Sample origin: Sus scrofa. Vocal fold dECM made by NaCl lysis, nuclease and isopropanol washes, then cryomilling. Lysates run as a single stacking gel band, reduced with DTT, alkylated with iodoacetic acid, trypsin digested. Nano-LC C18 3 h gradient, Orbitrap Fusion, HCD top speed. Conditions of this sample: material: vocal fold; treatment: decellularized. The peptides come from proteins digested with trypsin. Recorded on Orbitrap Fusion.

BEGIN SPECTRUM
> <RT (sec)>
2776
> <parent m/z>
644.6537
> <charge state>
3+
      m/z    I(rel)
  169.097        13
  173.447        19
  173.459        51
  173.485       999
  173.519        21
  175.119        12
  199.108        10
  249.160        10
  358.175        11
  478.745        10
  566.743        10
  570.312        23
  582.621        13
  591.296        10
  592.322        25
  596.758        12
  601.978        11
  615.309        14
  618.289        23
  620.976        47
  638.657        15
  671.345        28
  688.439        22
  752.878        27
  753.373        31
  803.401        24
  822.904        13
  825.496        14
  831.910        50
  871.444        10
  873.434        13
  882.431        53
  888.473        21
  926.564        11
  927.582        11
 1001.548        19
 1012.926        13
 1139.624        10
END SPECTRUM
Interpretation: APTGTYSDGQEHSISLIR (very strong, 99%)
PTMs: none
Chemical formula: C82H130N24O30
Error: +0.4 ppm
Bond coverage: 10 of 17
Identified fragments: 169.097 -> b2; 175.119 -> y1; 570.312 -> y10++; 620.976 -> y17+++; 638.657 -> prec-H2O+++; 671.345 -> y12++; 688.439 -> y6; 752.878 -> y13++; 753.373 -> y13++ iso1; 803.401 -> y14++; 822.904 -> y15-H2O++; 825.496 -> y7; 831.910 -> y15++; 873.434 -> y16-H2O++; 882.431 -> y16++; 1139.624 -> y10